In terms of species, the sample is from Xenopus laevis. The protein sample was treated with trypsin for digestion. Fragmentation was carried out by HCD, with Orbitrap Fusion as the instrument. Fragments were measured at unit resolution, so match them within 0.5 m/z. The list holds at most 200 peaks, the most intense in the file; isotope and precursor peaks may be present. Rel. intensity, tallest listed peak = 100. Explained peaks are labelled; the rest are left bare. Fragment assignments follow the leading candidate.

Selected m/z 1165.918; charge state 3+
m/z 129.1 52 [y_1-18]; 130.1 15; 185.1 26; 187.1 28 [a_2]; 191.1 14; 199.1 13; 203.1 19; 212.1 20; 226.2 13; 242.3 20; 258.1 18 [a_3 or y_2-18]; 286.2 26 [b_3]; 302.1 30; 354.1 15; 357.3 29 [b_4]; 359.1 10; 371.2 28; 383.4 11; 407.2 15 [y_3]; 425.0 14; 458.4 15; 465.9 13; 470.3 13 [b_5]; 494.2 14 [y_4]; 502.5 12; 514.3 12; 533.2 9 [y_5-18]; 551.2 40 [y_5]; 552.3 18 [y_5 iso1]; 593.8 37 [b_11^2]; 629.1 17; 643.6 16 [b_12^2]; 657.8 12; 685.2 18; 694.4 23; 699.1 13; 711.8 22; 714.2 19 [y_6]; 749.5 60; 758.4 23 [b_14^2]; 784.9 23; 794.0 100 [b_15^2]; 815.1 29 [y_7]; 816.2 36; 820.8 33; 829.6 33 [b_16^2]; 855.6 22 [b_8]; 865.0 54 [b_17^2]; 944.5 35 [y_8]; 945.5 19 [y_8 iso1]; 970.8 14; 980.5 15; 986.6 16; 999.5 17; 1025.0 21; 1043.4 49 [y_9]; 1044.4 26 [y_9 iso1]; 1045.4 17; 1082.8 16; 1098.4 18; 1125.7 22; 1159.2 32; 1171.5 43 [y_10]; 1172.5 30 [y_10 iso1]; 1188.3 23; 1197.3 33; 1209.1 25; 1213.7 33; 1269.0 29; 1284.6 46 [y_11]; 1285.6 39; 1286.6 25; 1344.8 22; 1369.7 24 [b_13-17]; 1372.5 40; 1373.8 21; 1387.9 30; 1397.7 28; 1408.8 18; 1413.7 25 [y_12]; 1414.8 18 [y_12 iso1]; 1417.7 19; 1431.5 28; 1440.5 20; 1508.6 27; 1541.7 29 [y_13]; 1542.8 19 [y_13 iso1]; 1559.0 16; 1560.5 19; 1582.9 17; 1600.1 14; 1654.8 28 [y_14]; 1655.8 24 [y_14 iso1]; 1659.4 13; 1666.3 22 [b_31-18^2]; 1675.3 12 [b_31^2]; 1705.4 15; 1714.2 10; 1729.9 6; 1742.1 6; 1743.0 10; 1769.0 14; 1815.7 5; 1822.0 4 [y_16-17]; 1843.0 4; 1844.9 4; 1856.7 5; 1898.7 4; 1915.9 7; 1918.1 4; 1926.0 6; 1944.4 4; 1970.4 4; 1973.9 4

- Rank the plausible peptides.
  * TLAAIKEQSEDVTEAAAILQELQVETYGSMEK - 99%